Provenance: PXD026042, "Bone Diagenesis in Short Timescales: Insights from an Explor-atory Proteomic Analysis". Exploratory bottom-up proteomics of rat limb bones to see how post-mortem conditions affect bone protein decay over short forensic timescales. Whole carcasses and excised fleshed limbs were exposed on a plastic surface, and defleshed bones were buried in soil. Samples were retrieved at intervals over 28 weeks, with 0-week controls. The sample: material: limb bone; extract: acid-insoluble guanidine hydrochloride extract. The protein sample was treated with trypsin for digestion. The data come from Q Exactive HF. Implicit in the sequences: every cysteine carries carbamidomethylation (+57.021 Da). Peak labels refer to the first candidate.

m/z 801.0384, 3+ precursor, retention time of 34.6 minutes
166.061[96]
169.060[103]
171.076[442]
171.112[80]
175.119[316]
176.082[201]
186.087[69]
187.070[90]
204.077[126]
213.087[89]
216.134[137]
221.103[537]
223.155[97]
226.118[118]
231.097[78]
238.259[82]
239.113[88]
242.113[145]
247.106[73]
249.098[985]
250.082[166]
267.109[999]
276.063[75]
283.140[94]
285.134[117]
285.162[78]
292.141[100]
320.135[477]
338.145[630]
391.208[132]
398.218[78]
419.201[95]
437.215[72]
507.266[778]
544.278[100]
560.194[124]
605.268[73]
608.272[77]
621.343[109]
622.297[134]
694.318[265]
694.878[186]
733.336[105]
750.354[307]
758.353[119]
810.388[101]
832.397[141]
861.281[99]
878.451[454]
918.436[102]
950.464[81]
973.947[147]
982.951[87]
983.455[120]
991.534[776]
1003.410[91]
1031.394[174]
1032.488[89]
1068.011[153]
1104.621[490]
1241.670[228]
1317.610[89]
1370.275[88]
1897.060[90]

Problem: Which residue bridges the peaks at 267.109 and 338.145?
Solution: The difference is 71.036, which corresponds to alanine (A), residue mass 71.037.

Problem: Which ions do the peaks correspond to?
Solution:
ion	m/z
y1	175.119
y4	507.266
y5	622.297
y6	750.354
y7	878.451
y8	991.534
y9	1104.621
y10	1241.670
y10(2+)	621.343
y11(2+)	694.878
y13(2+)	832.397
y15(2+)	918.436
y16(2+)	982.951
y17(2+)	1032.488
y18(2+)	1068.011
b2	267.109
b3	338.145
b4	437.215
y6-NH3	733.336
y16-H2O(2+)	973.947
b2-H2O	249.098
b3-H2O	320.135
b4-H2O	419.201
b6-H2O	605.268
a2	239.113
internal EG-H2O	169.060
internal AV	171.112
internal GQ	186.087
internal EG	187.070
internal DC	276.063
internal FH	285.134
internal FHI	398.218
internal CDFH	560.194
y16(2+) 13C	983.455

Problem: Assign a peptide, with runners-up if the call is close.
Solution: EHAVEGDCDFHILKQDGQFR (99%)

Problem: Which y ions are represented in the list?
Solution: y1, y4, y5, y6, y7, y8, y9, y10, y11, y13, y15, y16, y17 and y18.

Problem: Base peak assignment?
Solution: Peak m/z 267.109 -> b2: the first 2 residues (EH), charge 1+.

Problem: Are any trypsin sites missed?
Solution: Cleavage was missed after K14, for a total of 1.

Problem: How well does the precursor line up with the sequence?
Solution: The theoretical m/z is 801.0378, which gives an error of +0.7 ppm.